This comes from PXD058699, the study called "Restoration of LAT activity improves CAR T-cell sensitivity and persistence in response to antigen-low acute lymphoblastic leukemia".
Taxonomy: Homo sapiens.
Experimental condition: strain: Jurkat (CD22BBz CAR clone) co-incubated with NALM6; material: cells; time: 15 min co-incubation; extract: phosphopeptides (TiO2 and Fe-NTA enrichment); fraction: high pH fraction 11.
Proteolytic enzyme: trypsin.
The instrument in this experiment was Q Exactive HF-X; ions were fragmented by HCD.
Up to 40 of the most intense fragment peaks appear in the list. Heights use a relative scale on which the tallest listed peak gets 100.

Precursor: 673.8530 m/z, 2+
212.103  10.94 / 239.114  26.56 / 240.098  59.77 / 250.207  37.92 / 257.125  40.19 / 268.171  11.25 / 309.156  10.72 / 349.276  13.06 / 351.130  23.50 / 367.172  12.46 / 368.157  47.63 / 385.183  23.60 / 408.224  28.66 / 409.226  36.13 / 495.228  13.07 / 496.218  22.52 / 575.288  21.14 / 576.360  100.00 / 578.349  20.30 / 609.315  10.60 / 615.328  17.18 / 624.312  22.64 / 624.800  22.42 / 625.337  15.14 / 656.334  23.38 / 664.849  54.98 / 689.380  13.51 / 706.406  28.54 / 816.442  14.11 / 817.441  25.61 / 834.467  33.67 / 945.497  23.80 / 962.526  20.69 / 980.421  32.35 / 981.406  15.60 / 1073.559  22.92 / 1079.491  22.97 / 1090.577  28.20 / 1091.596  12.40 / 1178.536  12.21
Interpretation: QQQQQQNDVVK(+4), very strong, 99%
Modified residues: a SILAC label on K11
Molecular formula: C54H87[2H]4N19O21
Bonds covered: 7 of 10
Taxon: Homo sapiens
Residues the ladder does not order: N7-D8, V10-K11
Annotation: y2 (250.207), y3 (349.276), y5 (578.349), y6 (706.406), y7 (834.467), y8 (962.526), y9 (1090.577), b2 (257.125), b3 (385.183), y6-NH3 (689.380), y7-NH3 (817.441), y7-NH3++ (409.226), y8-NH3 (945.497), y9-NH3 (1073.559), b2-H2O (239.114), b2-NH3 (240.098), b3-H2O (367.172), b3-NH3 (368.157), b4-H2O (495.228), b4-NH3 (496.218), b8-H2O (980.421), b8-NH3 (981.406), b9-H2O (1079.491), precursor-H2O++ (664.849)